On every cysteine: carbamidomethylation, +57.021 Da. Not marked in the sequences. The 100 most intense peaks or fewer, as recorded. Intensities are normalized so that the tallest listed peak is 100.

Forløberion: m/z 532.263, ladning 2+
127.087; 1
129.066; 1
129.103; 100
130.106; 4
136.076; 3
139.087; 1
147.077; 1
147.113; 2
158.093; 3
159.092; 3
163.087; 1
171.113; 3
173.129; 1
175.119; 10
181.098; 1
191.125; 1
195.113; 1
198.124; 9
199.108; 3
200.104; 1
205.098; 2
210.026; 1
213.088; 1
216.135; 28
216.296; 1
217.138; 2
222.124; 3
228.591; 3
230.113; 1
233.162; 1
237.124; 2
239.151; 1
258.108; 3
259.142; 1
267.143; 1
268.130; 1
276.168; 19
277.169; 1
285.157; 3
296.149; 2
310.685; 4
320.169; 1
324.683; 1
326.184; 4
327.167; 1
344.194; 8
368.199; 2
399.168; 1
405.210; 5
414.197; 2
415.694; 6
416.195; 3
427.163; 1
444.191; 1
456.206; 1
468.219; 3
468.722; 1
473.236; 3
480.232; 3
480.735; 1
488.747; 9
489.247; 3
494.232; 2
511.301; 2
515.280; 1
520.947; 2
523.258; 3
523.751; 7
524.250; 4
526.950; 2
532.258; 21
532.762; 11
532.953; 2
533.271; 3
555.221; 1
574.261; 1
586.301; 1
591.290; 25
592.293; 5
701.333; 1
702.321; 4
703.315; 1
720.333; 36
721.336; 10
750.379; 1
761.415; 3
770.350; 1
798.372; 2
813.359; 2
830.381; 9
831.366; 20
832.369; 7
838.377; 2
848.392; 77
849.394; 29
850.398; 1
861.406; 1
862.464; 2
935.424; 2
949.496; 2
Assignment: SKQEWETR
Assignment confidence: firm
Modified residues: none
Formula: C45H70N14O16
Intensity explained: 62%
Cleavages seen: 7 of 7
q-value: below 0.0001
Taxon: Homo sapiens
Observed mass: 1062.511 Da
Peak labels:
- y(1)-NH3, 158.093
- immonium W, 159.092
- y(1), 175.119
- b(2)-H2O, 198.124
- b(2)-NH3, 199.108
- b(2), 216.135
- b(2) isotope, 217.138
- internal QE-CO, 230.113
- b(4)++, 237.124
- internal QE, 258.108
- y(2)-NH3, 259.142
- y(2), 276.168
- y(2) isotope, 277.169
- y(4)++, 296.149
- b(3)-H2O, 326.184
- b(3)-NH3, 327.167
- b(3), 344.194
- y(3), 405.210
- y(6)-H2O++, 415.694
- y(6)-H2O++ isotope, 416.195
- internal QEW, 444.191
- b(4)-NH3, 456.206
- b(4), 473.236
- y(7)-NH3++, 480.232
- y(7)-NH3++ isotope, 480.735
- y(7)++, 488.747
- y(7)++ isotope, 489.247
- parent-H2O++, 523.258
- parent-NH3++, 523.751
- parent-NH3++ isotope, 524.250
- y(4)-NH3, 574.261
- y(4), 591.290
- y(4) isotope, 592.293
- y(5)-H2O, 702.321
- y(5), 720.333
- y(5) isotope, 721.336
- b(6)-H2O, 770.350
- y(6)-H2O, 830.381
- y(6)-NH3, 831.366
- y(6)-NH3 isotope, 832.369
- y(6), 848.392
- y(6) isotope, 849.394
- y(6) 2nd isotope, 850.398

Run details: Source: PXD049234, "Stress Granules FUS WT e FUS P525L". In terms of species, the sample is from Homo sapiens. Arsenite-induced stress granules enriched by mild lysis and differential centrifugation, immunoprecipitated via GFP-G3BP1 on magnetic beads; on-bead reduction, alkylation, digestion, desalting; LC-MS/MS on Orbitrap Exploris 480, positive ESI. Recorded for this sample: material: stress granule immunoprecipitate; genotype: FUS P525L; treatment: anti-GFP pull-down (GFP-G3BP1); stress: sodium arsenite 0.5 mM. Digested with trypsin. The fragmentation method was HCD, and the measurements were made on Orbitrap Exploris 480.